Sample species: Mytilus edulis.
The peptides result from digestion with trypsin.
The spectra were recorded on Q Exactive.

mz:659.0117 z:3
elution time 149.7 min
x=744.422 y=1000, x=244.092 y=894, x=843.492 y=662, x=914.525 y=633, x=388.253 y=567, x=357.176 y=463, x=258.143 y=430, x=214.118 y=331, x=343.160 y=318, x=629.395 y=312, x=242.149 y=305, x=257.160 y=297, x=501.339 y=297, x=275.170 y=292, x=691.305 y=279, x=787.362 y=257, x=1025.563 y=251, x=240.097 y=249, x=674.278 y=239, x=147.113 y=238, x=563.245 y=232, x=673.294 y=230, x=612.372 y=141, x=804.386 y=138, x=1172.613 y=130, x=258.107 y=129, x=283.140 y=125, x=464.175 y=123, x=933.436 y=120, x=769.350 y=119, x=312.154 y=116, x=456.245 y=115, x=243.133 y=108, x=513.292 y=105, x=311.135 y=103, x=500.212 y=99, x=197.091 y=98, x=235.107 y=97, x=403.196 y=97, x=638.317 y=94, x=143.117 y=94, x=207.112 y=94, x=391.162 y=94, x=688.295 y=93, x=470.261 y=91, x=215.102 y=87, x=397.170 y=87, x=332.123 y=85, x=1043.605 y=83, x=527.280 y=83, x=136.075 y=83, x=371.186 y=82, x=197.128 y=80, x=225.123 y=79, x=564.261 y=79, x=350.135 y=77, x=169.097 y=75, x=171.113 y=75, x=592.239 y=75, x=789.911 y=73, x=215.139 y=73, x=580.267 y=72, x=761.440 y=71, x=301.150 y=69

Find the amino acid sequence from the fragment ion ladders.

Charge 3+ and m/z 659.0117 put the neutral mass of the precursor at 1974.013 Da.

The y ladder begins at 19.018 (water plus a proton) and is read from the C-terminus:
y1 147.113: +128.095 = K
y2 275.170: +128.057 = Q
y3 388.253: +113.083 = L/I
y4 501.339: +113.086 = L/I
y5 629.395: +128.056 = Q
y6 744.422: +115.027 = D
y7 843.492: +99.070 = V
y8 914.525: +71.033 = A
From the last y ion to the intact peptide (MH+): 1060.50 = a gap, left open

From the N-terminus, the b series, with one proton (1.007) as its origin:
b2 214.118: +213.111 = maybe G + R, or N + V; order not shown
b3 301.150: +87.032 = S
b5 563.245: +262.095 = maybe D + F, or M + M; order not shown
b6 691.305: +128.060 = Q
b7 804.386: +113.081 = L/I
b8 933.436: +129.050 = E

Joining the ladders at b 933.436 and y 914.525: 128.07 = Q

Reading, N- to C-terminus: <gap 213.111>S<gap 262.095>QLEQAVDQLLQK (unresolved stretches are given as masses). L is written for L/I.

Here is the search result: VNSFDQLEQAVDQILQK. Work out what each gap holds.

VN weighs 213.111, for the gap of 213.111.
FD weighs 262.095, for the gap of 262.095.
The peptide's calculated mass is 1974.006 Da.

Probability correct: 99%
Fragment ions:
internal AV-CO 143.12
y1+ 147.11
internal AV 171.11
b2-NH3+ 197.09
internal SF-CO 207.11
b2+ 214.12
internal VD 215.10
internal LE-CO 215.14
internal LE-H2O 225.12
internal SF 235.11
internal EQ-H2O 240.10
internal QL 242.15
internal LE 243.13
internal DQ 244.09
y2-H2O+ 257.16
internal EQ 258.11
y2-NH3+ 258.14
y2+ 275.17
b3-H2O+ 283.14
b3+ 301.15
internal SFD-H2O 332.12
internal VDQ 343.16
internal SFD 350.14
internal DQL 357.18
y3+ 388.25
internal FDQ 391.16
internal VDQI 456.25
internal NSFD 464.18
internal DQIL 470.26
y4+ 501.34
b5+ 563.25
y5-NH3+ 612.37
y5+ 629.40
b6-H2O+ 673.29
b6-NH3+ 674.28
b6+ 691.31
y6+ 744.42
b7-NH3+ 787.36
b7+ 804.39
y7+ 843.49
y8+ 914.53
b8+ 933.44
y9-NH3+ 1025.56